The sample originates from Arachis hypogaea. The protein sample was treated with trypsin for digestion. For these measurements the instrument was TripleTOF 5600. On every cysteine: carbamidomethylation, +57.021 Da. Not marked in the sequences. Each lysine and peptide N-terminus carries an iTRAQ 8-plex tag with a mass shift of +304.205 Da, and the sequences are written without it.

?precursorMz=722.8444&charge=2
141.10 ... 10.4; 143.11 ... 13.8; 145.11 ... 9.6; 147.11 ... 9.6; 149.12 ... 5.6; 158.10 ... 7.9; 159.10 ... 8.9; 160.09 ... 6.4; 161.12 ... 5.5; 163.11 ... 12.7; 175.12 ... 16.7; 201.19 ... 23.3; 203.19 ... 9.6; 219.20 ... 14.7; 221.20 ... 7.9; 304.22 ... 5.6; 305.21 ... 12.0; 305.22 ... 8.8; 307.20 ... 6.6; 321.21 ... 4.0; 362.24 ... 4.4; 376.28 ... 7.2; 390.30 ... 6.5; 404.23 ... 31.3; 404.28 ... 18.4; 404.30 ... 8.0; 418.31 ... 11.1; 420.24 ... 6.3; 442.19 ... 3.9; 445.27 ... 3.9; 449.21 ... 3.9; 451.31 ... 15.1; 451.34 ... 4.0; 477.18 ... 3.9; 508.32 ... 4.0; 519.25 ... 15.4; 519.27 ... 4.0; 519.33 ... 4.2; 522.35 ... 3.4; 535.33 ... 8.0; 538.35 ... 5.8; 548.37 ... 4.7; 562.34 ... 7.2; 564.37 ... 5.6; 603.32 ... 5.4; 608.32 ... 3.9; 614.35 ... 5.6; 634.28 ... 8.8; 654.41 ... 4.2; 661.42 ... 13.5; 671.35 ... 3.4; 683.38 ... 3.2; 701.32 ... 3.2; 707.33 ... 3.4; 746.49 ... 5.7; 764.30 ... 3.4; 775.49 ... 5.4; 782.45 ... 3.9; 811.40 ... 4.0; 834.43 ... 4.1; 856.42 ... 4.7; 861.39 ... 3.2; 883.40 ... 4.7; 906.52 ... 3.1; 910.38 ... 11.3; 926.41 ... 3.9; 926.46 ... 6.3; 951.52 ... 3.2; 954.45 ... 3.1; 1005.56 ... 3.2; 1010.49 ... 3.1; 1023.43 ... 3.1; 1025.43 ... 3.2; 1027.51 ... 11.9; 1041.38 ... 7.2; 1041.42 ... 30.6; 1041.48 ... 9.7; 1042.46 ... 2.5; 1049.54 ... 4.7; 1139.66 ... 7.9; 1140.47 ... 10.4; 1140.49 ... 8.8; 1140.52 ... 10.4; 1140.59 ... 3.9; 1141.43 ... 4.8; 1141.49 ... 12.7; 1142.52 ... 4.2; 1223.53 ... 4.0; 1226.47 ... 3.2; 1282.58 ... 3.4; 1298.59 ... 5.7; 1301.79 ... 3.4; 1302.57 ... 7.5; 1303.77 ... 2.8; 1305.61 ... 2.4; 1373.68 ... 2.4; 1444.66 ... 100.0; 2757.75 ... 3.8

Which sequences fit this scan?
VMFEDDGTAR [0.99]

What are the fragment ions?
y4 at 404.23, y9 at 1041.42, b1 at 404.28, y5 at 519.25, tag ion at 305.21, y8 at 910.38, b6 at 1041.48, y6 at 634.28, b2 at 535.33, a1 at 376.28, b5 at 926.46, y9-H2O at 1023.43

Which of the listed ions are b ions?
b1, b2, b5 and b6.

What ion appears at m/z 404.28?
The ion at m/z 404.28 is b1, corresponding to the first residue (V), charge 1+.

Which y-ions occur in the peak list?
y4, y5, y6, y8 and y9.

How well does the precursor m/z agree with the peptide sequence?
Theoretical m/z = 722.8558, thus error = -15.8 ppm.